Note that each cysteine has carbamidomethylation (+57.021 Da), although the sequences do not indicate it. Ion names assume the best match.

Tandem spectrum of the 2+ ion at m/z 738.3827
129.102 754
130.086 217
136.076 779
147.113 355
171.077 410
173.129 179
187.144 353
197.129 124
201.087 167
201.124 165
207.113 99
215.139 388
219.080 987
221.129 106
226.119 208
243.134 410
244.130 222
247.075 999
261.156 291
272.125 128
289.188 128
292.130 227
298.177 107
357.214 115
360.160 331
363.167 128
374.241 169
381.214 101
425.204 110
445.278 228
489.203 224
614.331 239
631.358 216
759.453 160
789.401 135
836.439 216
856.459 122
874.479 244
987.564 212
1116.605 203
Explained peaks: y(1)-H2O at 129.10, y(1)-NH3 at 130.09, y(1) at 147.11, int(LE-CO) at 215.14, a(2) at 219.08, int(LE) at 243.13, y(2)-NH3 at 244.13, b(2) at 247.08, y(2) at 261.16, y(3)-NH3 at 357.21, b(3) at 360.16, y(3) at 374.24, y(4) at 445.28, b(4) at 489.20, y(5)-NH3 at 614.33, y(5) at 631.36, y(6) at 759.45, y(7) at 874.48, y(8) at 987.56, y(9) at 1116.61
Top hit: DMLEIDKWALNK (prob. 99%)
Modified residues: none | Chemical formula: C66H106N16O20S | Calculated mass: 1474.7490 Da | Precursor mass error: +1.3 ppm | Explained intensity: 64% | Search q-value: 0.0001 | Order taken from the database: D1-M2
Apparently also in the isolation window: GAYAIYKDSGFTFEELEAAK (3+, m/z 737.36): y(3) at 289.19, b(3) at 292.13, b(4) at 363.17, y(7) at 789.40

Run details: Source species: Fusobacterium nucleatum subsp. nucleatum ATCC 23726. Sample details: strain: ATCC 23726; material: cells; genome: NZ_CP028109.1. Proteins were digested with trypsin. Fragmentation was carried out by HCD, with Orbitrap Fusion as the instrument.